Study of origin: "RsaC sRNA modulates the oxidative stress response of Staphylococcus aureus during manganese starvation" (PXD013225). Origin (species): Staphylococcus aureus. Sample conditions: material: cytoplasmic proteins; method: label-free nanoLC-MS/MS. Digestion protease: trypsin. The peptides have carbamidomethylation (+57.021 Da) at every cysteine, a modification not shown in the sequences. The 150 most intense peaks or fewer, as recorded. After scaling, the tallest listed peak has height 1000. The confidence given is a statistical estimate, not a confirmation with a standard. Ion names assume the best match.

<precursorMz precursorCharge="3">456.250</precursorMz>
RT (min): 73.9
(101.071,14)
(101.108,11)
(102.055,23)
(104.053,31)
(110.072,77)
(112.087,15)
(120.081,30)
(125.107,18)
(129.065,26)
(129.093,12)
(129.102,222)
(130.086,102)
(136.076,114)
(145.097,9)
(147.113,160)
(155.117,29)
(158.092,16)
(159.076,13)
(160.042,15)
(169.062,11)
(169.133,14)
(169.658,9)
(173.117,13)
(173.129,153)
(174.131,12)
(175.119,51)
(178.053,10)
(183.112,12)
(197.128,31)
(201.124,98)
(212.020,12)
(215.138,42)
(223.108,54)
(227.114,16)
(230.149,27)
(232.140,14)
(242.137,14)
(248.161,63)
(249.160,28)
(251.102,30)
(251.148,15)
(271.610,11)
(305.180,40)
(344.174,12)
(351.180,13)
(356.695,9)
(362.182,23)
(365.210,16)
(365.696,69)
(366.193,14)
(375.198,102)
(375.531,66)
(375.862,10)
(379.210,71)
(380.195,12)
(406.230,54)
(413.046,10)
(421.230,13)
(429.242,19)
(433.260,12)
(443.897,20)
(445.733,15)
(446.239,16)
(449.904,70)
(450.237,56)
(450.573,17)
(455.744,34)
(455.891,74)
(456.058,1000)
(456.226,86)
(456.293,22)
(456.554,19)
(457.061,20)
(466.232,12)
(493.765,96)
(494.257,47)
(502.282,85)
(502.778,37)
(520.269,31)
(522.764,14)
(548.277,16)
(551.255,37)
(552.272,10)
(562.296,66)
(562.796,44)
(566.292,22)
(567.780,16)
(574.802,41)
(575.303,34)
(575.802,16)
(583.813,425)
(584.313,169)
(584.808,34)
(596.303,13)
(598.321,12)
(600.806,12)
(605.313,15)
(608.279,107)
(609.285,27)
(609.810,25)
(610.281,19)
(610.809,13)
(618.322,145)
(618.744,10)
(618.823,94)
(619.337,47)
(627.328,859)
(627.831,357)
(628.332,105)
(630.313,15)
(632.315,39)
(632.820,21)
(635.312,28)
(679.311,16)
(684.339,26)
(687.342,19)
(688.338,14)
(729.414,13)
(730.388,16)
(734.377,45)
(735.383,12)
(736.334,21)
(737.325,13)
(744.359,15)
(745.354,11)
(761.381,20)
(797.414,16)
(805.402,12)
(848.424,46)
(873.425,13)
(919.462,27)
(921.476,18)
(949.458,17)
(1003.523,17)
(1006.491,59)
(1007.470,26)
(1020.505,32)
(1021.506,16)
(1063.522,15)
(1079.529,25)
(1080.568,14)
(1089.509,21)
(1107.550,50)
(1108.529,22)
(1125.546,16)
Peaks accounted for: 101.108 K immonium | 112.087 R-NH3 immonium | 129.102 y1-H2O | 130.086 y1-NH3 | 136.076 Y immonium | 147.113 y1 | 159.076 TG internal | 173.129 a2 | 174.131 a2 M+1 | 183.112 b2-H2O | 201.124 b2 | 223.108 SY-CO internal | 230.149 y2-H2O | 248.161 y2 | 251.102 SY internal | 305.180 y3 | 365.696 b6-H2O^2 | 366.193 b6-NH3^2 | 406.230 y4 | 445.733 y8^2 | 446.239 y8^2 M+1 | 493.765 y9-NH3^2 | 502.282 y9^2 | 520.269 y5 | 574.802 y10-H2O^2 | 575.303 y10-H2O^2 M+1 | 575.802 y10-H2O^2 M+2 | 583.813 y10^2 | 584.313 y10^2 M+1 | 618.322 y11-H2O^2 | 618.823 y11-H2O^2 M+1 | 619.337 y6 | 627.328 y11^2 | 627.831 y11^2 M+1 | 628.332 y11^2 M+2 | 730.388 b6-H2O | 734.377 y7 | 735.383 y7 M+1
Sequences that fit: {"LSYIRDVNTGTK": 0.99}
Modified residues: none | Formula: C59H99N17O20 | Bond coverage: 11 of 11 | Protein's organism: Staphylococcus aureus | Observed mass: 1365.728 Da | Residues the ladder does not order: none